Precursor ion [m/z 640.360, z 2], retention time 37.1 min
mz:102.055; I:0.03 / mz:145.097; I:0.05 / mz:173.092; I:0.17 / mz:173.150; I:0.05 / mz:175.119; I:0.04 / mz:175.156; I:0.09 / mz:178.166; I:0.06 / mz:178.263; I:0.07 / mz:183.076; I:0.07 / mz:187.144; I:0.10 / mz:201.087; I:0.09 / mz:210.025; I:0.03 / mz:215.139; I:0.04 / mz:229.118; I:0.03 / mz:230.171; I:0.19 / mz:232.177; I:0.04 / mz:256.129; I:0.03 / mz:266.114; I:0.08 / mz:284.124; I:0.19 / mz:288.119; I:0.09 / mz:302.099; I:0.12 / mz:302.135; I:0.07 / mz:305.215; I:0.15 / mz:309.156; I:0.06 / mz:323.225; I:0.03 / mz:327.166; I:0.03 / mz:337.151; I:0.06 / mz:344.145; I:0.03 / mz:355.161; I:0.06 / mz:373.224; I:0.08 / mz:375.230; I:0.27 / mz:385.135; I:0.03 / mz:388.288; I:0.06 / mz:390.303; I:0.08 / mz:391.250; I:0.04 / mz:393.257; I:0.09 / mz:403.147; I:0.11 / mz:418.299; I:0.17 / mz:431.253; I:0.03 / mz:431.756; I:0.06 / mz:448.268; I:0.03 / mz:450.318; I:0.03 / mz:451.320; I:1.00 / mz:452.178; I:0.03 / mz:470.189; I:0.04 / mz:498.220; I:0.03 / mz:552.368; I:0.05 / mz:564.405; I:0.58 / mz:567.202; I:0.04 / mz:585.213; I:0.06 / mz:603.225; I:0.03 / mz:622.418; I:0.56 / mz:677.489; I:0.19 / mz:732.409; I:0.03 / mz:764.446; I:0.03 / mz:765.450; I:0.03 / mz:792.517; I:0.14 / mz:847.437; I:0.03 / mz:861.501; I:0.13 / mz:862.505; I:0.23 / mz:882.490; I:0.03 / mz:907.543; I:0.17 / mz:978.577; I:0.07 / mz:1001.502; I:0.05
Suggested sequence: EATADDLIK[TMTpro]
Chance of being right: 99%
Modifications: a TMTpro tag on K9
Chemical formula: C49[13C]7H95N11[15N]2O20
Explained intensity: 51%
From protein: DNA damage-binding protein 1 (Ddb1, Q3U1J4)
Residues: 1123-1131
Protein's organism: Mus musculus
Residues the ladder does not order: E1-A2
Fragment assignments:
ion	m/z
a1+	102.055
a2+	173.092
b2-H2O+	183.076
b2+	201.087
int(DL)	229.118
b3-H2O+	284.124
int(TAD)	288.119
int(ADD)	302.099
b3+	302.135
whole tag	305.215
int(DDL)	344.145
b4-H2O+	355.161
int(TADD)	403.147
y1+	451.320
b5-H2O+	470.189
y2+	564.405
b6-H2O+	585.213
b6+	603.225
y3+	677.489
y4+	792.517
y5+	907.543
y6+	978.577

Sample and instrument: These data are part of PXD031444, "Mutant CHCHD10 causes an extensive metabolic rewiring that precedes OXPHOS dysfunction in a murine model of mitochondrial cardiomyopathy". Organism(s): Mus musculus. Sample details: material: heart. Peptides were generated by digestion with trypsin. Spectra were acquired by HCD fragmentation; the instrument was Orbitrap Fusion Lumos.